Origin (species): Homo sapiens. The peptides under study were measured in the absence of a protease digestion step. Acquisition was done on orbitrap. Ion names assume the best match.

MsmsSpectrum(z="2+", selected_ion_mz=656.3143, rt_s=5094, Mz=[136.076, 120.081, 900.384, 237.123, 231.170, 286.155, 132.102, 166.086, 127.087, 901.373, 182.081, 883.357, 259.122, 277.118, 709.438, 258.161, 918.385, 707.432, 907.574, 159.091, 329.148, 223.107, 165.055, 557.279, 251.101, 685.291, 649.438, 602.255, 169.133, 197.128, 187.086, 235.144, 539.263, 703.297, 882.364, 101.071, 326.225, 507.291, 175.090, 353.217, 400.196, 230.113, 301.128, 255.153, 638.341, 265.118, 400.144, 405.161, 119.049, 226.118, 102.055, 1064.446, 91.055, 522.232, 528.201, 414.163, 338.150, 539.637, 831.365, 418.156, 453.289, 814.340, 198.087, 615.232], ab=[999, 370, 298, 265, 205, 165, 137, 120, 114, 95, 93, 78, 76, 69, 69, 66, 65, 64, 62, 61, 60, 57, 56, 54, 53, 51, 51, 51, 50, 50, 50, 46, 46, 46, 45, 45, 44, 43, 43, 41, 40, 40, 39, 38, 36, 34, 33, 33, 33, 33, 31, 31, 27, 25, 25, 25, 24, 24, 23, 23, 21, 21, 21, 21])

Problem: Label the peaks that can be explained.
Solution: 132.102 [y1] | 231.170 [y2] | 286.155 [b2] | 400.196 [b3] | 602.255 [b5] | 703.297 [b6] | 831.365 [b7] | 918.385 [b8] | 685.291 [b6-H2O] | 814.340 [b7-NH3] | 900.384 [b8-H2O] | 901.373 [b8-NH3] | 1064.446 [b9-NH3] | 258.161 [a2] | 223.107 [int SY-CO] | 230.113 [int TQ] | 251.101 [int SY] | 301.128 [int WN] | 418.156 [int NSDT] | 101.071 [Imm-Q] | 136.076 [Imm-Y] | 159.091 [Imm-W]

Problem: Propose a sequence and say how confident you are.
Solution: VWNSDTQSYVL
Certainty: 0.99

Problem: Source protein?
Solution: Tubby-related protein 3 (TULP3, O75386), residues 367 to 377.

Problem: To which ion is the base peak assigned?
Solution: Peak m/z 136.076 -> Imm-Y: the immonium ion of tyrosine.

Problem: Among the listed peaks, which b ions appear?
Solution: b2, b3, b5, b6, b7 and b8.